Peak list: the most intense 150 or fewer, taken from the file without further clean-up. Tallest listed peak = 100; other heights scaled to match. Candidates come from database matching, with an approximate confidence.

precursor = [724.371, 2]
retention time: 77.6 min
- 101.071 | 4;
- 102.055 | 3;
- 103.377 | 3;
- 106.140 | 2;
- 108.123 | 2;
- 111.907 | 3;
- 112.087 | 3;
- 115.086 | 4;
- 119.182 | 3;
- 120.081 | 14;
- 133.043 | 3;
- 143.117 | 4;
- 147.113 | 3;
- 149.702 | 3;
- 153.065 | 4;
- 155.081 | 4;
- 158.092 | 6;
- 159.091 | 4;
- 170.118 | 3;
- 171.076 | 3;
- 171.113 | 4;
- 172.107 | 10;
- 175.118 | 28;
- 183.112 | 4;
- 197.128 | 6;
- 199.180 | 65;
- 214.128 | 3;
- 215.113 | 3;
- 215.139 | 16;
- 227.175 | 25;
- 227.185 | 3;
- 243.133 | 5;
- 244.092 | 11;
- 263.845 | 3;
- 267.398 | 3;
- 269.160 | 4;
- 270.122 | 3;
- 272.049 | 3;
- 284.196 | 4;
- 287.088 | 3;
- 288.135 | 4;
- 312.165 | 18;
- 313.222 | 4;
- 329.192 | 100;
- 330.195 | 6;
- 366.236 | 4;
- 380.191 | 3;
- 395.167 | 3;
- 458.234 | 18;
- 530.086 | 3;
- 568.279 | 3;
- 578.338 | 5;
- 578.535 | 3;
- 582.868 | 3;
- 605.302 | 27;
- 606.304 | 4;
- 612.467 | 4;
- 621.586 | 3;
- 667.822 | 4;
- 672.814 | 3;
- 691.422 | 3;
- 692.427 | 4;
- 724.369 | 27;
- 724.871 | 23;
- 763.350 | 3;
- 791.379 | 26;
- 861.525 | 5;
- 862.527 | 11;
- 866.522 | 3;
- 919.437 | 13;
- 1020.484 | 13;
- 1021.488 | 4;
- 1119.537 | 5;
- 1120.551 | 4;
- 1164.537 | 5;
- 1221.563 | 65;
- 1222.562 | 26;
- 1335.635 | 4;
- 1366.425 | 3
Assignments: [(175.118, "y1"), (329.192, "y3"), (458.234, "y4"), (605.302, "y5"), (791.379, "y6"), (919.437, "y7"), (1020.484, "y8"), (1164.537, "y10"), (1221.563, "y11"), (667.822, "y12++"), (227.175, "b2"), (284.196, "b3"), (1119.537, "b10"), (158.092, "y1-NH3"), (214.128, "y2-H2O"), (215.113, "y2-NH3"), (312.165, "y3-NH3"), (199.180, "a2"), (724.369, "p++"), (143.117, "LG-CO internal"), (155.081, "PG internal"), (171.113, "LG internal"), (101.071, "immonium Q"), (102.055, "immonium E"), (112.087, "immonium R-NH3"), (120.081, "immonium F"), (159.091, "immonium W"), (330.195, "y3 M+1"), (606.304, "y5 M+1"), (724.871, "p++ M+1"), (1021.488, "y8 M+1"), (1222.562, "y11 M+1")]
Best hit: ILGGSTQWFEPGR
Probability: 99%
PTMs: none
Chemical formula: C66H98N18O19
Theoretical neutral mass: 1446.7256 Da
Intensity explained: 74%
Bonds covered: 10 of 12
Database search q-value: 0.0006
Specificity: one end was not made by the enzyme
Residues whose order the peaks leave open: G4-S5, P11-G12

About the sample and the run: The analysed material came from Brugia malayi. Sample conditions: material: whole worms; time: adult female; treatment: PNGase F deglycosylation in 18O water; extract: total tryptic peptides (no enrichment). Digestion of the proteins employed trypsin. Mass spectrometer Q Exactive, fragmentation HCD.